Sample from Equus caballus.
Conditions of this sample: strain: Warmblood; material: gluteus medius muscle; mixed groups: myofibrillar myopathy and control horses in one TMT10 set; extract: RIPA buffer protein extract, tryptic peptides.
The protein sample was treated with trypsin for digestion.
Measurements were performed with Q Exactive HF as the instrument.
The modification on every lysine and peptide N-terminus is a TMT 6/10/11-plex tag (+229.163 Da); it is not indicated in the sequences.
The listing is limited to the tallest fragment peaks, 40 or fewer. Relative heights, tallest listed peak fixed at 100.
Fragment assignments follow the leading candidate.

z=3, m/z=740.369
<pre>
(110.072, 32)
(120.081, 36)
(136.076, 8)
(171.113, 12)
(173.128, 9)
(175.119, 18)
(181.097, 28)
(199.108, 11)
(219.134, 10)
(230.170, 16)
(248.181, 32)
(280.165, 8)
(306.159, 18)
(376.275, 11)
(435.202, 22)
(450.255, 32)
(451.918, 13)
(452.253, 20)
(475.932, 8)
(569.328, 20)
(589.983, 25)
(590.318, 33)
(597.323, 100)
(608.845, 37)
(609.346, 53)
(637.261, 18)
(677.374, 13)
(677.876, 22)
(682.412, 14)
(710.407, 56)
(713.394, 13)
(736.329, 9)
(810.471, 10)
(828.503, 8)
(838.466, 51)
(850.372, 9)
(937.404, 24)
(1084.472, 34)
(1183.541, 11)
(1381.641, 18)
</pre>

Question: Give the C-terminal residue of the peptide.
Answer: R (arginine).

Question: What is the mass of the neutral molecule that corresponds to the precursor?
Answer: 2218.085 Da, obtained as 3 × (m/z − 1.00728).

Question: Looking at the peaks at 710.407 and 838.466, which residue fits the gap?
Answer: Subtraction gives 128.059, which matches the residue mass of glutamine (Q) (128.059).

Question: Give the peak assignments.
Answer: y1 +R (175.119); y2 +M (306.159); y3 +E (435.202); y5 +SD (637.261); y6 +V (736.329); y7 +N (850.372); y8 +S (937.404); y9 +F (1084.472); y10 +V (1183.541); y12 +PT (1381.641); b2 +GY (450.255); b3 +F (597.323); b4 +I (710.407); b5 +Q (838.466); a3 (569.328); a4 (682.412); a5 (810.471); int. PT-CO (171.113); int. PT-H2O (181.097); int. PT (199.108); imm(F) (120.081); imm(Y) (136.076); intact tag (230.170)

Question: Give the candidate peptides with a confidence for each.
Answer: GYFIQPTVFSNVSDEMR
Posterior probability: 99%
Could also be: none close

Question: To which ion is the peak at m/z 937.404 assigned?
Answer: m/z 937.404 is y8: the last 8 residues (SNVSDEMR), charge 1+.

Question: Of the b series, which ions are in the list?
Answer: b2, b3, b4 and b5.